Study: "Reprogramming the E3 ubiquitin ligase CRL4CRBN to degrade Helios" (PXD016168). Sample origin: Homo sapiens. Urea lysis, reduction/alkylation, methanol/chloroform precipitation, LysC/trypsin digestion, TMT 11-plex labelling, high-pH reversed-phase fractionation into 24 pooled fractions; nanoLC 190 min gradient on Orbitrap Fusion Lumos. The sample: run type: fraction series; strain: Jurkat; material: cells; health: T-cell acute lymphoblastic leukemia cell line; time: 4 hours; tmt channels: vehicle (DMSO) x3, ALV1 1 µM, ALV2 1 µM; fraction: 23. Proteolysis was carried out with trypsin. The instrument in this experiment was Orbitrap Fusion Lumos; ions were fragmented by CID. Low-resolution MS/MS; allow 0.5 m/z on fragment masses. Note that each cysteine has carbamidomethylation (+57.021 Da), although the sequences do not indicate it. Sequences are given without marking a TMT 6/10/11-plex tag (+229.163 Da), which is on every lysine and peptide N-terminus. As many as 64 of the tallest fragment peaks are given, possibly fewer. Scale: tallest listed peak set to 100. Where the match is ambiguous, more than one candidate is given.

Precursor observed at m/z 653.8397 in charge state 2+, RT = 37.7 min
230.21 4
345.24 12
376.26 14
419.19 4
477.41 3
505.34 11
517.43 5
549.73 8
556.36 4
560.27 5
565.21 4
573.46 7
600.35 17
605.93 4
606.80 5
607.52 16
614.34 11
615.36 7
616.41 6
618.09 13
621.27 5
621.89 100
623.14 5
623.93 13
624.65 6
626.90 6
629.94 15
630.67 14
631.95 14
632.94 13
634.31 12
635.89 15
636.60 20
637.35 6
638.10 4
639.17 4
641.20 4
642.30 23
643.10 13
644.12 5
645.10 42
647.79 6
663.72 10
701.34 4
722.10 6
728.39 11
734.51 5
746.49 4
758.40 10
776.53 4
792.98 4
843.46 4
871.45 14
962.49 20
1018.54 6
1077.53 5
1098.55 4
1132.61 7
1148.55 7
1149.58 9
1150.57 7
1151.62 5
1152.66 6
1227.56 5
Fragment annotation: 734.51: y7, 962.49: y10, 345.24: b1, 573.46: b4, 701.34: b6, 758.40: b7, 871.45: b8, 1018.54: b9, 1132.61: b10, 419.19: y3-NH3, 556.36: b4-NH3, 843.46: a8, 645.10: precursor-H2O++
Leading candidate: DGGNAGGIFNR
Match confidence: very strong, 99%
Could also be: none close
Mods: only the fixed ones | Calculated mass: 1305.6629 Da | Cleavages seen: 7 of 10 | Protein match: Poly [ADP-ribose] polymerase tankyrase-1 (TNKS, O95271) | Protein positions: 1134-1144